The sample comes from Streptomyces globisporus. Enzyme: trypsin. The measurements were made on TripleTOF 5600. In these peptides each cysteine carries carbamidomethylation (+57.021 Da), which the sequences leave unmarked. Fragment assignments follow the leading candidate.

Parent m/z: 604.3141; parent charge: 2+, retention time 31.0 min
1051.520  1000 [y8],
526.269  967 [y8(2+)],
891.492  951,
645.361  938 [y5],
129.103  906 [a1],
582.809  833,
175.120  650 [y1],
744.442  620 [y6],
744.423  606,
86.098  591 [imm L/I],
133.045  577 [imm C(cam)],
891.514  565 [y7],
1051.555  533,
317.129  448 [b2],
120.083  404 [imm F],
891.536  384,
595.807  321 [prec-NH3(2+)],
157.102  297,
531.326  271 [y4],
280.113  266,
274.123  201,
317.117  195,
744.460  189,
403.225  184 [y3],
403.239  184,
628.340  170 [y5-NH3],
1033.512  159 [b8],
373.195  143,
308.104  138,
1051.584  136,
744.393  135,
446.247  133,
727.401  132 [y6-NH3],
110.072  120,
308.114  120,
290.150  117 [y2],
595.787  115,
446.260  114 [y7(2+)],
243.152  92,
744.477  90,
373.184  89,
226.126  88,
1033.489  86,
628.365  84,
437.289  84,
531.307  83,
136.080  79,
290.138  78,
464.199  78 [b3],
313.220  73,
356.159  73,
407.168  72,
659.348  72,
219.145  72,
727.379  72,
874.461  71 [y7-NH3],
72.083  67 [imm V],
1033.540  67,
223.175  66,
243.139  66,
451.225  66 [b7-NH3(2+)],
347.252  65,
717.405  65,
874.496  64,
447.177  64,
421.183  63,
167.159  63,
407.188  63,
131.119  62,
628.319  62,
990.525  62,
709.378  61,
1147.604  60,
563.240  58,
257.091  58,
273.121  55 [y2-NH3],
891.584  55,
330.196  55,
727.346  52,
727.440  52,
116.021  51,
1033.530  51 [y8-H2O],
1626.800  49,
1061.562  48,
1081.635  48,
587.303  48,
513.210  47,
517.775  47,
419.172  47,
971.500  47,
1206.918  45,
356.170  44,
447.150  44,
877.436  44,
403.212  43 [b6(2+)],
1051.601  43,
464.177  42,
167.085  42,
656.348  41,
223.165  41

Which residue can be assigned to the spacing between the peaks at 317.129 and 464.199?
Between the peaks lies a gap of 147.070, matching phenylalanine (F), for which the residue mass is 147.068.

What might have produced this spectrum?
(+43.01)-ICFVNKLDR (prob. 0.90)

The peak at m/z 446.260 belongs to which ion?
The ion y7(2+) gives the peak at m/z 446.260; it corresponds to the last 7 residues (FVNKLDR), charge 2+.

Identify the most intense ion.
m/z 1051.520: y8, the last 8 residues (CFVNKLDR), charge 1+.

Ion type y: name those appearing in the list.
y1, y2, y3, y4, y5, y6, y7 and y8.

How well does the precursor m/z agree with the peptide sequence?
Referenced to the computed m/z of 604.3162, the error is -3.5 ppm.